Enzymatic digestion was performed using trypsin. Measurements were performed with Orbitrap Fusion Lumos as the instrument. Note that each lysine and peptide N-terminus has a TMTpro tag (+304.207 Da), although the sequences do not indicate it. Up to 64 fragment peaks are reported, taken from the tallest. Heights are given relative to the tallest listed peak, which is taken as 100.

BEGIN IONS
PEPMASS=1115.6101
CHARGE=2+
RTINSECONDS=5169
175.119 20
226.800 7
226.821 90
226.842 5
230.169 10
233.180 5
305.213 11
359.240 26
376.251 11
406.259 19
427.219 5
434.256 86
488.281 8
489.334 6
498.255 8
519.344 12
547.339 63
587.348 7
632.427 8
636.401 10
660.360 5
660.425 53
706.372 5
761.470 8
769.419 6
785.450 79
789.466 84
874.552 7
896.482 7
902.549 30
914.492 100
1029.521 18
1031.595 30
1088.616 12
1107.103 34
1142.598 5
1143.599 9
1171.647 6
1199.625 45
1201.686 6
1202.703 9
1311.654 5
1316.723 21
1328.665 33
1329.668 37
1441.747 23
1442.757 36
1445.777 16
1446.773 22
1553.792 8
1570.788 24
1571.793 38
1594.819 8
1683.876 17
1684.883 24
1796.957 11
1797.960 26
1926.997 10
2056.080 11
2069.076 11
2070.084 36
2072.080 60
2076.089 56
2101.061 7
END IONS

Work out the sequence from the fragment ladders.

The precursor ion (m/z 1115.6101, charge 2+) has a neutral mass of 2229.206 Da.

The y series goes from the C-terminus, and its starting value is water plus a proton (19.018):
y1 175.119: +156.101 = R
y3 359.240: +184.121 = maybe A + L/I; order not shown
y4 488.281: +129.041 = E
y5 587.348: +99.067 = V
y7 785.450: +198.102 = maybe P + T; order not shown
y8 914.492: +129.042 = E
y9 1029.521: +115.029 = D
y10 1142.598: +113.077 = L/I
y11 1199.625: +57.027 = G
y12 1328.665: +129.040 = E
y13 1441.747: +113.082 = L/I
y14 1570.788: +129.041 = E
y15 1683.876: +113.088 = L/I
y16 1796.957: +113.081 = L/I
Whole peptide (MH+) minus the last y ion: 433.26 = E with the terminal +304.21

Series: b; read from: N-terminus; start: a proton (1.007):
b1 434.256: +433.249 = E with the terminal +304.21
b2 547.339: +113.083 = L/I
b3 660.425: +113.086 = L/I
b4 789.466: +129.041 = E
b5 902.549: +113.083 = L/I
b6 1031.595: +129.046 = E
b7 1088.616: +57.021 = G
b8 1201.686: +113.070 = L/I
b9 1316.723: +115.037 = D
b10 1445.777: +129.054 = E

What the steps support is ELLELEGLDE<198.102>VE<184.121>R; they leave the rest open. L is written for L/I.

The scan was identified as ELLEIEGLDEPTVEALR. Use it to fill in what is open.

- PT: calculated 198.100, observed 198.102
- AL: calculated 184.121, observed 184.121
Its calculated mass is 2229.206 Da, and the precursor gives 2229.206.

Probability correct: 0.99
Interpreted peaks: 175.119 [y1], 305.213 [tag ion], 359.240 [y3], 406.259 [a1], 427.219 [internal EPTV], 434.256 [b1], 488.281 [y4], 498.255 [internal PTVEA], 519.344 [a2], 547.339 [b2], 587.348 [y5], 632.427 [a3], 660.425 [b3], 761.470 [a4], 785.450 [y7], 789.466 [b4], 874.552 [a5], 896.482 [y8-H2O], 902.549 [b5], 914.492 [y8], 1029.521 [y9], 1031.595 [b6], 1088.616 [b7], 1107.103 [prec-NH3++], 1142.598 [y10], 1199.625 [y11], 1201.686 [b8], 1316.723 [b9], 1328.665 [y12], 1329.668 [y12 M+1], 1441.747 [y13], 1442.757 [y13 M+1], 1445.777 [b10], 1446.773 [b10 M+1], 1570.788 [y14], 1571.793 [y14 M+1], 1683.876 [y15], 1684.883 [y15 M+1], 1796.957 [y16], 2056.080 [b16]